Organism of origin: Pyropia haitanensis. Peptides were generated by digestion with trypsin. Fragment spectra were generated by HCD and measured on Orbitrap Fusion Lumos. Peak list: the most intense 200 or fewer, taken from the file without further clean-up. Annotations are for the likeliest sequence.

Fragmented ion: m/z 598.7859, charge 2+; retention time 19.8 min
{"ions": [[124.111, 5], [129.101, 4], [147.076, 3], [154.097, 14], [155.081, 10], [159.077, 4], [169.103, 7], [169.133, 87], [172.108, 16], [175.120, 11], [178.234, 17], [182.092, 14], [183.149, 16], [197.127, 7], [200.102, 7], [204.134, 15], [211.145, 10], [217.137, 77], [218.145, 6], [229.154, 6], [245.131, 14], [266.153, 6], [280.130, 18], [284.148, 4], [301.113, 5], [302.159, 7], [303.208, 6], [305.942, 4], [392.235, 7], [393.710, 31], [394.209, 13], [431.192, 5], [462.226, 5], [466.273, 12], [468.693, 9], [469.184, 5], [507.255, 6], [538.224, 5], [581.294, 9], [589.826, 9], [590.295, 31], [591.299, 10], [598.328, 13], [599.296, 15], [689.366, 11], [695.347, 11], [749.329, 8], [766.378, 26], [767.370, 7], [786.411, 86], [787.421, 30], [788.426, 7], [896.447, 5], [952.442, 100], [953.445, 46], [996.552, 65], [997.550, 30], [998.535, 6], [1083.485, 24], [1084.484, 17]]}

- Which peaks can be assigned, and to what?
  [(129.101, "y1-H2O"), (204.134, "y2"), (217.137, "a2"), (245.131, "b2"), (284.148, "b3-H2O"), (302.159, "b3"), (303.208, "y3"), (431.192, "b4"), (466.273, "y4"), (581.294, "y5"), (695.347, "y6"), (766.378, "y7"), (952.442, "y9"), (953.445, "y9 iso1"), (1083.485, "y10"), (1084.484, "y10 iso1")]

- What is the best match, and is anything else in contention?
  1. LMGEANDYVGK (near certain)

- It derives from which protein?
  Ferredoxin-dependent glutamate synthase (gltB, Q1XDB2, Pyropia yezoensis), residues 1346 to 1356; number of other genes with the same peptide: 1.